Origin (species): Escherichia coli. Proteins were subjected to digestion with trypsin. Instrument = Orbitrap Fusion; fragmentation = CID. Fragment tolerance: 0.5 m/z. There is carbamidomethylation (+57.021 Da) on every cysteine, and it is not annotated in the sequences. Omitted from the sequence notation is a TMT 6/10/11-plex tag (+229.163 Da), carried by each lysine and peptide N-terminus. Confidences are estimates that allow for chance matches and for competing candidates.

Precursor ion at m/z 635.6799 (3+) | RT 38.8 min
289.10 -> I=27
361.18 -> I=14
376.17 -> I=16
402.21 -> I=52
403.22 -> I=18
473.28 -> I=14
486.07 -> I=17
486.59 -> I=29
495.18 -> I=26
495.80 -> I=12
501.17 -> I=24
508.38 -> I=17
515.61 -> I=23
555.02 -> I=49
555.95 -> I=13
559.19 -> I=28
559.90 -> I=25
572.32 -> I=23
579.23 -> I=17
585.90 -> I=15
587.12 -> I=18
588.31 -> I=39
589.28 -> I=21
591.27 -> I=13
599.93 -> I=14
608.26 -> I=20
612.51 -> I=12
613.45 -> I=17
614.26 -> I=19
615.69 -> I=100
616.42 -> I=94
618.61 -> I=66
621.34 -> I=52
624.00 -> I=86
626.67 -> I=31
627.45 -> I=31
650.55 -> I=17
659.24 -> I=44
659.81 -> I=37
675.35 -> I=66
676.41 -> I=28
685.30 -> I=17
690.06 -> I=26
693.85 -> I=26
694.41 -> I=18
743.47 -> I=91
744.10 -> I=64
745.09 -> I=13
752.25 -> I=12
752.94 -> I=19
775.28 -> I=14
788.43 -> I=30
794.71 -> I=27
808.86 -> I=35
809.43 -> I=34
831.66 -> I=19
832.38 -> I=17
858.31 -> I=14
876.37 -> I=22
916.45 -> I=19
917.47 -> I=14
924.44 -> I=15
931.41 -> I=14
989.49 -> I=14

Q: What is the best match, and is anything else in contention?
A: TNNDTTLQLSSVLNR
Match confidence: very high

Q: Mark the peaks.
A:
289.10 → y2
402.21 → y3
403.22 → y3+i
495.18 → b7^2
501.17 → y4
515.61 → y9^2
559.19 → b3 or b8^2
588.31 → y5
615.69 → b9^2
616.42 → y11^2
659.24 → b10^2
675.35 → y6
676.41 → y6+i
693.85 → b11-H2O^2
743.47 → b12-H2O^2
775.28 → b5
788.43 → y7
808.86 → b13^2
876.37 → b6
916.45 → y8
989.49 → b7

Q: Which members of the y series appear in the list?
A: y2, y3, y4, y5, y6, y7, y8, y9 and y11.

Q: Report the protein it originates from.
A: Nitrogen regulatory protein (ptsN, P69829), residues 2 to 16.